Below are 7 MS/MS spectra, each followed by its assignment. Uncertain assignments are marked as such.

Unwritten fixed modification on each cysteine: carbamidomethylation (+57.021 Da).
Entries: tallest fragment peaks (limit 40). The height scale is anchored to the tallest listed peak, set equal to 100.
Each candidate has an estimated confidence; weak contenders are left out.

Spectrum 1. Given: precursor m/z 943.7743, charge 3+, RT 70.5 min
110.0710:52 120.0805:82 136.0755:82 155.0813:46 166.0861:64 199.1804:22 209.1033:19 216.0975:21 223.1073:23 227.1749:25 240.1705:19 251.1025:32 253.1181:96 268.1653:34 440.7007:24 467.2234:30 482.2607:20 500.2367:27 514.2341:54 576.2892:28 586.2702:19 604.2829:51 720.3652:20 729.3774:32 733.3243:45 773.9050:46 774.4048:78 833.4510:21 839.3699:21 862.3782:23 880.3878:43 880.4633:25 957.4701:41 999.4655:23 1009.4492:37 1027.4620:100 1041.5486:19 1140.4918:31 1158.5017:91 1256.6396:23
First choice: ELSHHEFFMPGLVDTHIHASQYSF (very likely)
Elemental formula: C130H181N33O37S; Explained intensity: 75%
Marked peaks: 110.0710 = immonium H | 120.0805 = immonium F | 136.0755 = immonium Y | 155.0813 = internal-PG | 166.0861 = y1 | 209.1033 = internal-HA | 216.0975 = internal-SQ | 223.1073 = internal-YS-CO | 251.1025 = internal-YS | 253.1181 = y2 | 268.1653 = internal-PGL | 440.7007 = b7++ | 467.2234 = b4 | 482.2607 = internal-PGLVD | 514.2341 = b8++ | 576.2892 = a5 | 586.2702 = b5-H2O | 604.2829 = b5 | 733.3243 = b6 | 839.3699 = y7 | 862.3782 = b7-H2O | 880.3878 = b7 | 999.4655 = a8 | 1009.4492 = b8-H2O | 1027.4620 = b8 | 1140.4918 = b9-H2O | 1158.5017 = b9

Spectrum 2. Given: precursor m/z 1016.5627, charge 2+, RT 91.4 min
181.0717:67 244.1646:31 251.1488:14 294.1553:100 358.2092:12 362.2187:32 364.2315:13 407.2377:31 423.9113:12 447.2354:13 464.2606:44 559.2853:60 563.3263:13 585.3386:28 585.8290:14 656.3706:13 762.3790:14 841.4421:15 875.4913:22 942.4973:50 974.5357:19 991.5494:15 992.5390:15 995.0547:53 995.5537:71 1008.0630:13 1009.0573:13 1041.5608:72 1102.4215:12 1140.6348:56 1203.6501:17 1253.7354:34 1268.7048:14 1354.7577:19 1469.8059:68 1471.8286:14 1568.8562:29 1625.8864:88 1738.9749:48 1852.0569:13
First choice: [Carbamyl]-HLLGVDTLVVTNAAGGLNPK (near certain)
Elemental formula: C89H150N26O28; Explained intensity: 67%
Marked peaks: 181.0717 = b1 | 244.1646 = y2 | 294.1553 = b2 | 358.2092 = y3 | 407.2377 = b3 | 464.2606 = b4 | 563.3263 = b5 | 585.3386 = y6 | 656.3706 = y7 | 841.4421 = y9 | 942.4973 = y10 | 991.5494 = b9 | 1008.0630 = prec-NH3++ | 1041.5608 = y11 | 1140.6348 = y12 | 1253.7354 = y13 | 1354.7577 = y14 | 1469.8059 = y15 | 1568.8562 = y16 | 1625.8864 = y17 | 1738.9749 = y18 | 1852.0569 = y19

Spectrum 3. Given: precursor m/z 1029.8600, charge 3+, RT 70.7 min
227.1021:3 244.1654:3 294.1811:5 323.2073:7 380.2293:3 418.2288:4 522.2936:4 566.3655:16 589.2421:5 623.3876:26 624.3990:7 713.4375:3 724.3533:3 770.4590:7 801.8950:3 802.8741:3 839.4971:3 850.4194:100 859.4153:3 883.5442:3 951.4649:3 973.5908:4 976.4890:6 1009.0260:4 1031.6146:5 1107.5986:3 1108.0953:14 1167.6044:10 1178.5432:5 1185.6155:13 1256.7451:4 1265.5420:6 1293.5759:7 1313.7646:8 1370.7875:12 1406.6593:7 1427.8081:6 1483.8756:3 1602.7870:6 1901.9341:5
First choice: DKTHTCPPCPAPELLGGPSVFLFPPKPK (very likely)
Elemental formula: C142H219N35O38S2; Explained intensity: 24%
Marked peaks: 227.1021 = b2-NH3 | 244.1654 = y2 | 323.2073 = internal-PPK | 566.3655 = y5 | 589.2421 = b10-NH3++ | 713.4375 = y6 | 802.8741 = b14++ | 859.4153 = b15++ | 973.5908 = y8 | 1256.7451 = y11 | 1265.5420 = b11 | 1313.7646 = y12 | 1370.7875 = y13 | 1483.8756 = y14

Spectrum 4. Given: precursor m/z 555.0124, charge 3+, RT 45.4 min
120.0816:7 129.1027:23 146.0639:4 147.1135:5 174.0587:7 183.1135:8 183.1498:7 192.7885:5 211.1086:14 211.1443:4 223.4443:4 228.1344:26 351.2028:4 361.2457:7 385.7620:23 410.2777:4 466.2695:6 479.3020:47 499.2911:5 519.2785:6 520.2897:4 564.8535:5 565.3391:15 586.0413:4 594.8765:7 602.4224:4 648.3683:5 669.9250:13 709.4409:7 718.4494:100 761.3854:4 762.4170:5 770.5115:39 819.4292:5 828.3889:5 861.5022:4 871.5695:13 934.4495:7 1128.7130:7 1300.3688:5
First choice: INPPIGTVTPALKLTK (near certain)
Elemental formula: C77H135N19O21; Explained intensity: 78%
Marked peaks: 129.1027 = y1-H2O | 147.1135 = y1 | 183.1498 = internal-PI-CO | 211.1086 = b2-NH3 | 211.1443 = internal-PI | 228.1344 = b2 | 361.2457 = y3 | 385.7620 = y7++ | 410.2777 = internal-PALK | 466.2695 = internal-PPIGT | 479.3020 = y14+++ | 564.8535 = y11++ | 565.3391 = internal-PPIGTV | 602.4224 = y5 | 669.9250 = y13++ | 709.4409 = y14-H2O++ | 718.4494 = y14++ | 770.5115 = y7 | 871.5695 = y8 | 1128.7130 = y11

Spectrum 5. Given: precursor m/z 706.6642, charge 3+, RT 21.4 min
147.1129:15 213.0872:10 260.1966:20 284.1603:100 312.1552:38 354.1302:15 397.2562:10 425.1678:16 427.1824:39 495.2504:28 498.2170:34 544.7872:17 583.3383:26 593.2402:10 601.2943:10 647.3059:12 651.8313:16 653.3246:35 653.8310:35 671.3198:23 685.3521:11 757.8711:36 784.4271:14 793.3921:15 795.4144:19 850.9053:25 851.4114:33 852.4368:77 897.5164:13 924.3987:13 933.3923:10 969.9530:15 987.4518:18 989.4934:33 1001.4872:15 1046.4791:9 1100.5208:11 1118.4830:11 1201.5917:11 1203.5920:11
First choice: [Acetyl]-M[Oxidation]DIDAPDVDVHGPDWHLK (very likely)
Elemental formula: C93H136N24O31S; Explained intensity: 50%
Marked peaks: 147.1129 = y1 | 260.1966 = y2 | 312.1552 = internal-PDV | 397.2562 = y3 | 427.1824 = internal-PDVD | 495.2504 = y8++ | 544.7872 = y9++ | 583.3383 = y4 | 651.8313 = y11++ | 757.8711 = y13++ | 793.3921 = y14++ | 795.4144 = y6 | 850.9053 = y15++ | 851.4114 = y15++ isotope | 852.4368 = y7 | 989.4934 = y8 | 1203.5920 = y10

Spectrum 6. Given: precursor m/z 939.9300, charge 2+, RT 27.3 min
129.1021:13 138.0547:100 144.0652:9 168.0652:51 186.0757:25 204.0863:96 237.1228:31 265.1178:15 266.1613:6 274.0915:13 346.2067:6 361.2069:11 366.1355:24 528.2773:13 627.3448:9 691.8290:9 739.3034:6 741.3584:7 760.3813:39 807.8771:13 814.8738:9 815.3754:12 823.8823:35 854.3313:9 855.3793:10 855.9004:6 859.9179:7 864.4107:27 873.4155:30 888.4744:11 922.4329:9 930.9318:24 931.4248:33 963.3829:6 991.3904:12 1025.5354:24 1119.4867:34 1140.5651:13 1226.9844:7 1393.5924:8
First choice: TYTCNVDHKPSNTKVD (very likely)
Elemental formula: C78H123N23O29S; Explained intensity: 51%
Marked peaks: 237.1228 = a2 | 265.1178 = b2 | 266.1613 = internal-HK | 361.2069 = y3 | 528.2773 = internal-PSNTK | 627.3448 = internal-PSNTKV | 739.3034 = b6 | 760.3813 = y7 | 807.8771 = y14++ | 814.8738 = b14-H2O++ | 815.3754 = b14-NH3++ | 823.8823 = b14++ | 854.3313 = b7 | 864.4107 = b15-H2O++ | 873.4155 = b15++ | 888.4744 = y8 | 930.9318 = prec-H2O++ | 931.4248 = prec-NH3++ | 991.3904 = b8 | 1025.5354 = y9 | 1119.4867 = b9 | 1140.5651 = y10

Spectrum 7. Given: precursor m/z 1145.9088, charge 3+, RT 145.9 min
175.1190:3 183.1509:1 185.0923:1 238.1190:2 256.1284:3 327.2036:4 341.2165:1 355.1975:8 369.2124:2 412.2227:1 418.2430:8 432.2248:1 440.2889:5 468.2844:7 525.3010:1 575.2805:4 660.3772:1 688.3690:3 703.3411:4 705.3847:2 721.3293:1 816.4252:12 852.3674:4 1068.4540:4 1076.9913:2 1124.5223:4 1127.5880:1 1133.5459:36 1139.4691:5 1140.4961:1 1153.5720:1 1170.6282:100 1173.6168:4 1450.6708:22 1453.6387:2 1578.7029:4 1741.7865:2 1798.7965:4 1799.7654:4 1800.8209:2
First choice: QAGSEVSALLGRIPSAVGYQPTLATDMGTMQER as its M+1 isotope (likely); alternatively Q[Deamidated]AGSEVSALLGRIPSAVGYQPTLATDMGTMQER (long shot)
Marked peaks (best match): 175.1190 = y1 | 238.1190 = internal-PSA-H2O | 256.1284 = internal-PSA | 355.1975 = internal-PSAV | 369.2124 = internal-IPSA | 432.2248 = y3 | 575.2805 = internal-PSAVGY | 721.3293 = y6 | 852.3674 = y7 | 1068.4540 = y9 | 1076.9913 = y20++ | 1124.5223 = y21-H2O++ | 1133.5459 = y21++ | 1139.4691 = y10 | 1450.6708 = y13 | 1578.7029 = y14 | 1741.7865 = y15 | 1798.7965 = y16

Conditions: The sample is from Homo sapiens. Fragmentation by HCD.